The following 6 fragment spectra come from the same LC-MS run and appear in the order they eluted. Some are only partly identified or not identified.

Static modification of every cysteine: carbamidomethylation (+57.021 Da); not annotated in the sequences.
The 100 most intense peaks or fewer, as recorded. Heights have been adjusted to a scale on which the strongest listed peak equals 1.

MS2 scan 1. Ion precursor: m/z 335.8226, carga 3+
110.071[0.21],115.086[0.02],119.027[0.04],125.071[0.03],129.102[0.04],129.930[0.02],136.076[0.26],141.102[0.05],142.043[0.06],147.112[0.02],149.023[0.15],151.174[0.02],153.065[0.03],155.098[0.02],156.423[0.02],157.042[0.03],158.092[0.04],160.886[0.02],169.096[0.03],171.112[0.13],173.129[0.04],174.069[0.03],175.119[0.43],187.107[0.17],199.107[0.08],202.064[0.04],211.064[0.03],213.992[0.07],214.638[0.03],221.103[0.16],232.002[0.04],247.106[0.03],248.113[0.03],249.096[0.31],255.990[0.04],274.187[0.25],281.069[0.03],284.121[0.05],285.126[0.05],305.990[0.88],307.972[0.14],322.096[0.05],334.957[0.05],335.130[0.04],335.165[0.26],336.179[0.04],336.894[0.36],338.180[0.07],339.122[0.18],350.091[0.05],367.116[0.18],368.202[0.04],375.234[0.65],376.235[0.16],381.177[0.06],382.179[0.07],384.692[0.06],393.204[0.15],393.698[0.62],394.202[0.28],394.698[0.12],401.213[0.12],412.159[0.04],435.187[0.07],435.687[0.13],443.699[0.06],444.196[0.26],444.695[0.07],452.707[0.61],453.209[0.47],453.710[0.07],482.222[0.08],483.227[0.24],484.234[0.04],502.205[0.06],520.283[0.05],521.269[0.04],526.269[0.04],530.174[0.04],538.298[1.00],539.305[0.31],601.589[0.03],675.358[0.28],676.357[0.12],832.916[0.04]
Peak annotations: y1 175.119; y2 274.187; y3 375.234; y4 538.298; y5 675.358; y5++ 338.180; y1-NH3 158.092; y4-H2O 520.283; y4-NH3 521.269; y6-H2O++ 393.204; y6-NH3++ 393.698; imm. H 110.071; imm. Y 136.076; y3 13C 376.235; y6-NH3++ 13C 394.202; y4 13C 539.305; y5 13C 676.357
Likeliest peptide: (ac)-CQHYTVR
How sure: confident

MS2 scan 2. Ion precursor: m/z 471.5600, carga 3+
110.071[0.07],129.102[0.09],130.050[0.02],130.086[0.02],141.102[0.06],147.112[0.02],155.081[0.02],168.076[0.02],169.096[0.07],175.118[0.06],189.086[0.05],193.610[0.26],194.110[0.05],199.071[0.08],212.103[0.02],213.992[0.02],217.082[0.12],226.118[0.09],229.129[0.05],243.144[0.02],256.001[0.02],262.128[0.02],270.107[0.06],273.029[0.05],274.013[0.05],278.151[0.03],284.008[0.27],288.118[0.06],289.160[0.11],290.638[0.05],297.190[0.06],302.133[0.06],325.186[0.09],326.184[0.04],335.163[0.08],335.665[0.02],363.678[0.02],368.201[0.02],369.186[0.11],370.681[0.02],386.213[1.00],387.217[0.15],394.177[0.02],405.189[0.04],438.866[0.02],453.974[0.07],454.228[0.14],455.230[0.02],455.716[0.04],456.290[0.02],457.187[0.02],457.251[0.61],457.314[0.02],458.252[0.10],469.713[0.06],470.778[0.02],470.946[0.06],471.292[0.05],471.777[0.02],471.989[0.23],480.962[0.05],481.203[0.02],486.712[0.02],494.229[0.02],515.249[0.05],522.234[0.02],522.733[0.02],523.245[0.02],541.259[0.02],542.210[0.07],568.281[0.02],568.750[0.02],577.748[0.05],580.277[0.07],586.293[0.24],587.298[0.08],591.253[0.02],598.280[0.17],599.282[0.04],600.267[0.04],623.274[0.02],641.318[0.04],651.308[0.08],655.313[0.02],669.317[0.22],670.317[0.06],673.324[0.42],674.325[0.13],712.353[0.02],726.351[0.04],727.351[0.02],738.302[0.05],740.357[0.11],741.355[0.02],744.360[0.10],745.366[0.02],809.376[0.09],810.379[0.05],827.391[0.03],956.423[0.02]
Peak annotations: y1 175.118; y3 289.160; y4 386.213; y4++ 193.610; y5 457.251; y5++ 229.129; y6 586.293; y7 673.324; y8 744.360; b2 169.096; b3 226.118; b4 325.186; b5 454.228; b6 541.259; b7 598.280; b8 669.317; b9 740.357; b10 827.391; b11 956.423; y4-H2O 368.201; y4-NH3 369.186; y6-H2O 568.281; y7-H2O 655.313; y8-H2O 726.351; y8-H2O++ 363.678; b6-H2O 523.245; b8-H2O 651.308; b10-H2O 809.376; a2 141.102; a4 297.190; a8 641.318; int(PG) 155.081; int(ES-CO) 189.086; int(ES-H2O) 199.071; int(PGG) 212.103; int(ES) 217.082; int(ASE-H2O) 270.107; int(ASE) 288.118; y4++ 13C 194.110; y4 13C 387.217; b5 13C 455.230; y5 13C 458.252; y6 13C 587.298; b7 13C 599.282; b8 13C 670.317; y7 13C 674.325; y8-H2O 13C 727.351; b9 13C 741.355; y8 13C 745.366; b10-H2O 13C 810.379
Likeliest peptide: PAGVESGAASEAPGGR
How sure: confident

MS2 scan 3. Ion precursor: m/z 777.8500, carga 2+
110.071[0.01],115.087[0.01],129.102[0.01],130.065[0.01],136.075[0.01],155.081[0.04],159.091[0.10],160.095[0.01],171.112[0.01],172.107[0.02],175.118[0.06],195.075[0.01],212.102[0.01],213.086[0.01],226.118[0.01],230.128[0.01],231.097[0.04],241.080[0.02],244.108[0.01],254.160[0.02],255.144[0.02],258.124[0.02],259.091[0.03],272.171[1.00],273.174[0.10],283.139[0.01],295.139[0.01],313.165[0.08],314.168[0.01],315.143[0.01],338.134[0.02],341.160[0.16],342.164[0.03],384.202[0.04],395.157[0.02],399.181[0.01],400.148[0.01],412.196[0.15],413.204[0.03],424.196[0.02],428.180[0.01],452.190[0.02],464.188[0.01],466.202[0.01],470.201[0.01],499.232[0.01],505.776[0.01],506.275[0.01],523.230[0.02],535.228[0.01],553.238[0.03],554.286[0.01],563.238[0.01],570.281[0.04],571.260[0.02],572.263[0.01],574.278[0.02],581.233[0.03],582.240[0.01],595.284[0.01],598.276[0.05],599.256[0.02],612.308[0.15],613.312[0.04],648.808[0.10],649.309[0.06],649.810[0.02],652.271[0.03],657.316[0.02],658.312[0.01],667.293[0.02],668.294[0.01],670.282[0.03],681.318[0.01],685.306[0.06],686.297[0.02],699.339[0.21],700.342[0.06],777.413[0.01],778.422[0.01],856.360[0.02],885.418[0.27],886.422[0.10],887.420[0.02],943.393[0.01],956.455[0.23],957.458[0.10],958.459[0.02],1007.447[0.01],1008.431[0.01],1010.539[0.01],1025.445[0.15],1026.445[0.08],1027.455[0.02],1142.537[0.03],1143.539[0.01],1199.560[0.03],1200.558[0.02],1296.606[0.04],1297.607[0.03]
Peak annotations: y1 175.118; y2 272.171; y5 612.308; y6 699.339; y7 885.418; y8 956.455; y9 1142.537; y10 1199.560; y11 1296.606; y11++ 648.808; b2 259.091; b6 670.282; b7 856.360; b8 943.393; y2-H2O 254.160; y2-NH3 255.144; y5-NH3 595.284; b2-H2O 241.080; b3-H2O 338.134; b4-H2O 395.157; b5-H2O 581.233; b6-H2O 652.271; a2 231.097; int(PG) 155.081; int(DP) 213.086; int(PQ) 226.118; int(WA-CO) 230.128; int(GW) 244.108; int(WA) 258.124; int(GWA) 315.143; int(PGW) 341.160; int(PGWA) 412.196; int(SPQD) 428.180; int(EPGW) 470.201; int(WSPQ) 499.232; int(PGWAW) 598.276; int(PGWAWS) 685.306; imm. W 159.091; imm. W 13C 160.095; y2 13C 273.174; int(PGW) 13C 342.164; b5-H2O 13C 582.240; y5 13C 613.312; y11++ 13C 649.309; y11++ 13C2 649.810; y6 13C 700.342; y7 13C 886.422; y7 13C2 887.420; y8 13C 957.458; y8 13C2 958.459; y9 13C 1143.539; y10 13C 1200.558; y11 13C 1297.607
Likeliest peptide: EEPGWAWSPQDPR
How sure: confident

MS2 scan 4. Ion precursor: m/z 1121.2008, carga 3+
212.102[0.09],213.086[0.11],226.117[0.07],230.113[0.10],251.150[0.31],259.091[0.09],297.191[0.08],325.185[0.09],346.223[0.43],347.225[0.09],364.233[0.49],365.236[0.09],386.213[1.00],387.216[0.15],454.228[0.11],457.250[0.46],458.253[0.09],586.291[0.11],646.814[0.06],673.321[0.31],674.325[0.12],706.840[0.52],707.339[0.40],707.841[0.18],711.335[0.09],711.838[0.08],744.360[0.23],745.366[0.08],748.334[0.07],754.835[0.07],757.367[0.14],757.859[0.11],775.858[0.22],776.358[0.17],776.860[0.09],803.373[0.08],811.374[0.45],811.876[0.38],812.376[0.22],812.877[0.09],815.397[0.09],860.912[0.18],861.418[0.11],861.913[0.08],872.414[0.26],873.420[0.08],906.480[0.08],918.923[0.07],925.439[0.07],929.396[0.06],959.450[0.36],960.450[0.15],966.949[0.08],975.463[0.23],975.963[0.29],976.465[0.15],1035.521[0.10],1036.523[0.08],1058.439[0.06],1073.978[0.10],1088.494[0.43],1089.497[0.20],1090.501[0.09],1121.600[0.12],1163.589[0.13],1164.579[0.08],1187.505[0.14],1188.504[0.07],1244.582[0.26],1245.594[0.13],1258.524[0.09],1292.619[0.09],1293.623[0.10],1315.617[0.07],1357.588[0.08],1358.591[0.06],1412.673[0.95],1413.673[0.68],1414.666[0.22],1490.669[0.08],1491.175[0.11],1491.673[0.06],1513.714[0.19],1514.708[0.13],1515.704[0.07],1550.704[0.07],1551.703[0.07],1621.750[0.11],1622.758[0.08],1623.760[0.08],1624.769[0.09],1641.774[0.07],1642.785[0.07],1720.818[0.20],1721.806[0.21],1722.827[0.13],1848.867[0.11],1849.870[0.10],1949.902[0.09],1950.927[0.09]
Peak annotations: y4 386.213; y5 457.250; y6 586.291; y7 673.321; y8 744.360; y9 815.397; y10 872.414; y11 959.450; y12 1088.494; y14 1244.582; y15 1315.617; y16 1412.673; y16++ 706.840; y17 1513.714; y17++ 757.367; y18 1641.774; b2 251.150; b3 364.233; b8 906.480; b9 1035.521; b11 1163.589; b12 1292.619; b12++ 646.814; b13++ 711.335; b14 1550.704; b14++ 775.858; b15 1621.750; b15++ 811.374; b16 1720.818; b16++ 860.912; b17 1848.867; b18 1949.902; b18++ 975.463; y31-H2O++ 1490.669; b3-H2O 346.223; b18-NH3++ 966.949; int(PN) 212.102; int(PAG) 226.117; int(QT) 230.113; int(EE) 259.091; int(PAGV) 325.185; int(PAGVE) 454.228; b3-H2O 13C 347.225; b3 13C 365.236; y4 13C 387.216; y5 13C 458.253; y7 13C 674.325; y16++ 13C 707.339; y16++ 13C2 707.841; b13++ 13C 711.838; y8 13C 745.366; b14++ 13C 776.358; b14++ 13C2 776.860; b15++ 13C 811.876; b15++ 13C2 812.376; b15++ 13C3 812.877; b16++ 13C 861.418; b16++ 13C2 861.913; y10 13C 873.420; y11 13C 960.450; b18++ 13C 975.963; b18++ 13C2 976.465; b9 13C 1036.523; y12 13C 1089.497; y12 13C2 1090.501; y14 13C 1245.594; b12 13C 1293.623; y16 13C 1413.673; y16 13C2 1414.666; y31-H2O++ 13C 1491.175; y31-H2O++ 13C2 1491.673; y17 13C 1514.708; y17 13C2 1515.704; b14 13C 1551.703; b15 13C 1622.758; b15 13C2 1623.760; b15 13C3 1624.769; y18 13C 1642.785; b17 13C 1849.870
Likeliest peptide: HLLPPNSFEGAEEEAVQTPAGVESGAASEAPGGR
How sure: confident

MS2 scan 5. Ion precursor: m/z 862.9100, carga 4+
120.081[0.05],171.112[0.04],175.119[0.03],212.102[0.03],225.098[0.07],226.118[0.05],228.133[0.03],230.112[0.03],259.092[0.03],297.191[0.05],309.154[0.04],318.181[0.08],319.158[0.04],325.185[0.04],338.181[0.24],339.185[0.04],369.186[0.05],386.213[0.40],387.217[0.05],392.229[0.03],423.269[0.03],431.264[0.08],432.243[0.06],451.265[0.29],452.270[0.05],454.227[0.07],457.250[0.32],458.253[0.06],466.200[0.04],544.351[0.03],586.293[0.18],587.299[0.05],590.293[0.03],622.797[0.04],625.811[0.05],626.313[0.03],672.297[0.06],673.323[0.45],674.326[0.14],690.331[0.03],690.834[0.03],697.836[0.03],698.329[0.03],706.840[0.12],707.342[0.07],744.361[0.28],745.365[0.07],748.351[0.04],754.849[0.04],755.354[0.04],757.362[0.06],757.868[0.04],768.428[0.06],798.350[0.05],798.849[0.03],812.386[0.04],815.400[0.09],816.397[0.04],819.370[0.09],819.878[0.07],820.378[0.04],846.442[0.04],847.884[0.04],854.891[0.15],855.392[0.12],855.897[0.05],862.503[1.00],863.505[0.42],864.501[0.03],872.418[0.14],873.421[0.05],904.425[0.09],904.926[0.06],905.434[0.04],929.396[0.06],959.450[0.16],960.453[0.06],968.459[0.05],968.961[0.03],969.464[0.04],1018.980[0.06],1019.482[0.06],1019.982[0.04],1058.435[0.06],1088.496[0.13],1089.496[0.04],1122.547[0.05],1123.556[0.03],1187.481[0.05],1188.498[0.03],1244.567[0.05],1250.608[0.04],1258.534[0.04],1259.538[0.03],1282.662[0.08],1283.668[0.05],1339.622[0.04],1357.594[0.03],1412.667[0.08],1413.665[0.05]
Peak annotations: y1 175.119; y4 386.213; y5 457.250; y6 586.293; y7 673.323; y8 744.361; y9 815.400; y10 872.418; y11 959.450; y12 1088.496; y14++ 622.797; y16 1412.667; y16++ 706.840; y17++ 757.362; b2 225.098; b3 338.181; b4 451.265; b8 846.442; b10 1122.547; b11++ 590.293; b12 1250.608; b12++ 625.811; b13++ 690.331; b14++ 754.849; b15++ 819.370; b16++ 854.891; b17++ 904.425; b18++ 968.459; b19++ 1018.980; y4-NH3 369.186; y16-H2O++ 697.836; y16-NH3++ 698.329; y17-H2O++ 748.351; y18-H2O++ 812.386; a4 423.269; int(AV) 171.112; int(PN) 212.102; int(PAG) 226.118; int(VQ) 228.133; int(QT) 230.112; int(EE) 259.092; int(PPN) 309.154; int(PAGV) 325.185; int(PAGVE) 454.227; int(PPNSFE) 672.297; imm. F 120.081; b3 13C 339.185; y4 13C 387.217; b4 13C 452.270; y5 13C 458.253; y6 13C 587.299; b12++ 13C 626.313; y7 13C 674.326; b13++ 13C 690.834; y16++ 13C 707.342; y8 13C 745.365; b14++ 13C 755.354; y17++ 13C 757.868; y9 13C 816.397; b15++ 13C 819.878; b15++ 13C2 820.378; b16++ 13C 855.392; b16++ 13C2 855.897; y10 13C 873.421; b17++ 13C 904.926; b17++ 13C2 905.434; y11 13C 960.453; b18++ 13C 968.961; b18++ 13C2 969.464; b19++ 13C 1019.482; b19++ 13C2 1019.982; y12 13C 1089.496; b10 13C 1123.556; y16 13C 1413.665
Likeliest peptide: SHLLPPNSFEGAEEEAVQTPAGVESGAASEAPGGR
How sure: confident

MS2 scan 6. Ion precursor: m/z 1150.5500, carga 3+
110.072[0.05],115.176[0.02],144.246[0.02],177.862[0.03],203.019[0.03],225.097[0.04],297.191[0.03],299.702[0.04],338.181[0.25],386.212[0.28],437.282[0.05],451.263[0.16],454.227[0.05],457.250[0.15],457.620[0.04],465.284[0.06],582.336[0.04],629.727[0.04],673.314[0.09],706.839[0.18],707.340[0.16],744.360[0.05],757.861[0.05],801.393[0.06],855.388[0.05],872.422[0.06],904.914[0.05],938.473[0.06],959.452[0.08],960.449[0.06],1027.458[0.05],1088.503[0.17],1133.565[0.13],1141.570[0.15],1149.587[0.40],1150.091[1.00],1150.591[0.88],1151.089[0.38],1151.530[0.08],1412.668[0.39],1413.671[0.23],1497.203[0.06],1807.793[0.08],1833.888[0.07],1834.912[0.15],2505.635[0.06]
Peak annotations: y4 386.212; y5 457.250; y7 673.314; y8 744.360; y10 872.422; y11 959.452; y12 1088.503; y16 1412.668; y16++ 706.839; b2 225.097; b3 338.181; b4 451.263; b16++ 855.388; b17++ 904.914; b30++ 1497.203; int(PAGVE) 454.227; imm. H 110.072; y16++ 13C 707.340; y11 13C 960.449; y16 13C 1413.671
Likeliest peptide: SHLLPPN(deam)SFEGAEEEAVQTPAGVESGAASEAPGGR
How sure: tentative
Could also be: SHLLPPNSFEGAEEEAVQTPAGVESGAASEAPGGR at M+1, doubtful
Deamidation and a 13C precursor both add about 1 Da.

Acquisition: This one is from Homo sapiens. Ions fragmented via HCD.